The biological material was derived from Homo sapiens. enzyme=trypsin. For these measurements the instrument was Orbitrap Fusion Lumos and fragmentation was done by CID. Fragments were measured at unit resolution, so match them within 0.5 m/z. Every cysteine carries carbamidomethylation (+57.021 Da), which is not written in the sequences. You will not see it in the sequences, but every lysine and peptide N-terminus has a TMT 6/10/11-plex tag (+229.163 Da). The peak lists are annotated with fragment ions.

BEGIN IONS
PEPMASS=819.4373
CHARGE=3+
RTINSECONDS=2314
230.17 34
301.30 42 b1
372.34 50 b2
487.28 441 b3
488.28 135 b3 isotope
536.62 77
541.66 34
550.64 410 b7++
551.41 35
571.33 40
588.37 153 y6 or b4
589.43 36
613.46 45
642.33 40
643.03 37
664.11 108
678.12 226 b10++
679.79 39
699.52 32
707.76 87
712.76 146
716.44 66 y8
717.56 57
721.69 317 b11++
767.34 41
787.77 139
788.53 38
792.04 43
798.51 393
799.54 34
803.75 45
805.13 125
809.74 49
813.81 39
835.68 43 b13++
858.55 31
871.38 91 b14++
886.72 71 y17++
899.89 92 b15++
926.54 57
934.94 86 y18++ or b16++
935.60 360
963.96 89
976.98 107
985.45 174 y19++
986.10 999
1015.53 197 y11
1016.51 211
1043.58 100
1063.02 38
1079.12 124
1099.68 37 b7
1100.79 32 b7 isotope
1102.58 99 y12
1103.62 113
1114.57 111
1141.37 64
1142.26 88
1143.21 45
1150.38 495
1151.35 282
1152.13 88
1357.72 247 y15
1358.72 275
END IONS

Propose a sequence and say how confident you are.
AADTPGKPSASPMAGAPASASR (near certain)